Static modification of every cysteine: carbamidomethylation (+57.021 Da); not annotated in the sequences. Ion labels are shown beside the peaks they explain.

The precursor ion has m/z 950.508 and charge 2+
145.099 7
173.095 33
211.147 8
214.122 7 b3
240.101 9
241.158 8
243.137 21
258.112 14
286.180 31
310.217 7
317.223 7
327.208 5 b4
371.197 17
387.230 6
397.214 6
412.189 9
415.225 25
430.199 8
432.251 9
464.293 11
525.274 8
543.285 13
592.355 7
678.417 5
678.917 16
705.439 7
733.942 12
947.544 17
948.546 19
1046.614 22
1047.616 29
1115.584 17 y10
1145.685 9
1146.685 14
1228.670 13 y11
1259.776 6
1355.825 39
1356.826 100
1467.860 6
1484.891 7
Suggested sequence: GGVIMDVIN(deam)AEQAIIAER
Certainty: tentative
Close rivals: GGVIMDVINAEQ(deam)AIIAER - speculative
Measured neutral mass: 1899.001 Da

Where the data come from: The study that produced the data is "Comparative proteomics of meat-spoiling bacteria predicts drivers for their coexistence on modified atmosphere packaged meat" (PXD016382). Recorded for this sample: material: bacterial cells; medium: meat simulation medium; time: exponential growth phase. Cleavage enzyme: trypsin. MS2 spectra: HCD, acquired on Q Exactive HF-X.